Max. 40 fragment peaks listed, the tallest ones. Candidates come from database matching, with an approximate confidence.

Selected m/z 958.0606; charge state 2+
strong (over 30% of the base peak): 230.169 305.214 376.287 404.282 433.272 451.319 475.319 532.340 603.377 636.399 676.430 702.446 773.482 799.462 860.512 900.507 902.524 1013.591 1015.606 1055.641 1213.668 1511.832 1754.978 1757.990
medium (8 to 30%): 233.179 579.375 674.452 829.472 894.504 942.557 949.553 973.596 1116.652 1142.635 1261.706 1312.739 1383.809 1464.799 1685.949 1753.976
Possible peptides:
- (tmtpro)-VAQVAEITYGQK(tmtpro) - 0.99
Monoisotopic mass: 1914.1072 Da
Error: -0.3 ppm
Bonds covered: 11 of 11
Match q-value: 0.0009
Measured neutral mass: 1914.107 Da
Residues whose order the peaks leave open: none
Fragment ions: cleaved tag at 305.214, a1 at 376.287, b1 at 404.282, y1 at 451.319, b2 at 475.319, y2 at 579.375, b3 at 603.377, y3 at 636.399, a4 at 674.452, b4 at 702.446, b5 at 773.482, y4 at 799.462, y5 at 900.507, b6 at 902.524, prec-NH3²⁺ at 949.553, y6 at 1013.591, b7 at 1015.606, b8 at 1116.652, y7 at 1142.635, y8 at 1213.668, b9-H2O at 1261.706, y9 at 1312.739, b11 at 1464.799, y11 at 1511.832

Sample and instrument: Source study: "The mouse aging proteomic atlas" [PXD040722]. The sample derives from Mus musculus. The sample: strain: C57BL/6J; genotype: wild type; mixed in run: ages 6, 15, 24 and 30 months. Digested with trypsin. Instrument used: Orbitrap Fusion Lumos.